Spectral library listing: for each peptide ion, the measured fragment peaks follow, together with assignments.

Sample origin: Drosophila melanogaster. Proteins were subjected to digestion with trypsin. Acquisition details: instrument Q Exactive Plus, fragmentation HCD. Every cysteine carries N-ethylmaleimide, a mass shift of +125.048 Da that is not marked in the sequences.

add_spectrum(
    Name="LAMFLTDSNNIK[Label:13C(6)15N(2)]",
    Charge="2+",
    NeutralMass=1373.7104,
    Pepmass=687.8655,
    m_z=[97.239,101.387,104.053,110.071,112.112,113.065,120.081,128.106,129.102,132.077,136.076,137.116,155.127,157.134,185.129,200.140,209.056,215.139,225.098,225.196,226.082,233.165,243.109,247.155,251.121,253.191,261.160,271.148,275.150,279.116,282.180,283.144,316.169,323.099,340.125,350.154,357.152,392.201,395.264,435.243,445.280,460.775,463.238,509.303,510.296,549.296,583.329,623.380,698.357,798.402,799.404,823.490,895.469,912.488,920.544,1016.600,1017.597,1059.556,1064.513,1081.603,1131.640,1190.597,1261.637,1270.669],
    rel_int=[0.06,0.05,0.46,0.07,0.05,0.07,0.24,0.07,0.13,0.26,0.18,0.08,0.12,0.32,0.64,0.07,0.07,0.06,0.05,0.10,0.37,0.06,0.87,0.06,0.31,0.12,0.07,0.23,0.07,0.28,0.12,0.11,0.35,0.12,0.14,0.12,0.24,0.08,0.20,0.16,0.07,0.07,0.15,0.63,0.07,0.06,0.22,0.08,0.28,0.06,0.95,0.06,0.05,0.78,0.37,0.06,1.00,0.54,0.10,0.18,0.37,0.22,0.08,0.08],
    label=["","","M immonium","","","","F immonium","","","","","y1-H2O","y1","a2","b2","","","","","","","","","","","","","","","","","","b3","","","int AMF","","int MFL","","a4","","","b4","","","","y5","","y6","","y7","","y8-NH3","y8","","","","y9","","","","y10","y11",""]
)
Estimated confidence: confident

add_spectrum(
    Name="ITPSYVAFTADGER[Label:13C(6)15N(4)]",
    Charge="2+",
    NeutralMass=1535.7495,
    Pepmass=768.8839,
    m_z=[120.081,136.076,137.117,142.123,152.082,157.097,167.082,175.119,185.092,185.128,187.144,215.139,216.098,223.119,235.144,251.114,300.119,320.161,330.145,348.156,371.192,396.167,414.179,419.229,447.224,485.215,486.218,490.267,500.251,518.262,556.252,557.256,652.811,658.303,661.314,661.817,665.331,668.381,684.311,712.341,735.899,759.872,760.372,760.874,805.372,815.450,848.464,848.962,854.445,875.407,876.409,898.497,949.019,975.477,982.500,1004.489,1053.545,1124.579,1138.540,1225.574,1287.640,1316.725,1322.627,1358.681],
    rel_int=[0.08,0.20,0.13,0.09,0.17,0.14,0.07,0.04,0.28,0.09,0.31,0.21,0.04,0.06,0.05,0.25,0.04,0.04,0.22,0.43,0.26,0.06,0.05,0.19,0.32,0.05,0.08,0.09,0.06,0.17,0.05,0.18,0.08,0.30,0.06,0.95,0.07,0.05,0.04,0.14,0.05,0.05,0.24,0.25,0.60,0.07,0.05,0.06,0.10,0.06,1.00,0.05,0.05,0.54,0.07,0.04,0.08,0.10,0.29,0.21,0.19,0.05,0.42,0.06],
    label=["F immonium","Y immonium","","","","int PS-CO","int PS-H2O","","int PS","y1","a2","b2","","","","","","int AFT","int PSY-H2O","int PSY","y3","","","int VAFT","int PSYV","","y4","","","int PSYVA","","y5","y12-H2O^2+","y6","","y12^2+","int PSYVAF","","","y13^2+","","parent-H2O^2+","parent-NH3^2+","parent-NH3^2+ isotope","y7","","","","","","y8","","","y9","","","","","y10","y11","","","y12",""]
)
Estimated confidence: confident